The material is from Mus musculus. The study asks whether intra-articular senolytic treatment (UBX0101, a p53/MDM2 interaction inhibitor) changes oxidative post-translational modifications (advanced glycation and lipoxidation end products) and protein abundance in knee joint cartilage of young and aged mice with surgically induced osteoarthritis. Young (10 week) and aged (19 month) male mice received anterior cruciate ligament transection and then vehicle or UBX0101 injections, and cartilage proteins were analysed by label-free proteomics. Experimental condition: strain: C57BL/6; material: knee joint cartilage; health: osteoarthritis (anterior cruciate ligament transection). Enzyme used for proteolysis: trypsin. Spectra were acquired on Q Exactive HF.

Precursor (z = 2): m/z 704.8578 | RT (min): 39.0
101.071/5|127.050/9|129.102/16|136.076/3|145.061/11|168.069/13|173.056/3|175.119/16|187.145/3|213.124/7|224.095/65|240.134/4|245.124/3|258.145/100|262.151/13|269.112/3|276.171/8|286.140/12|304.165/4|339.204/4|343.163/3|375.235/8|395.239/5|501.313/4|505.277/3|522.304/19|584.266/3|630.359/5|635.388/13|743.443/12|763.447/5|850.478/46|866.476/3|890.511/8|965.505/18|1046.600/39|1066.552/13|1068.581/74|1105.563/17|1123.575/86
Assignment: [Carbamidomethyl]-DLGTDSQIFISR [80%]; D[Carbamidomethyl]LGTDSQIFISR [10%]
Same sequence; the site is what is uncertain.
Protein: Rab GDP dissociation inhibitor beta (Gdi2, Q61598)
Residues: 391-402
Species: Mus musculus
Measured neutral mass: 1407.701 Da
Matched peaks (first sequence):
immonium Q 101.071
a1 145.061
b1 173.056
y1 175.119
y2-NH3 245.124
a2 258.145
y2 262.151
b2 286.140
b3 343.163
y3 375.235
y4-NH3 505.277
y4 522.304
y5 635.388
y6 763.447
y7 850.478
y8 965.505
y9 1066.552
y10-H2O 1105.563
y10 1123.575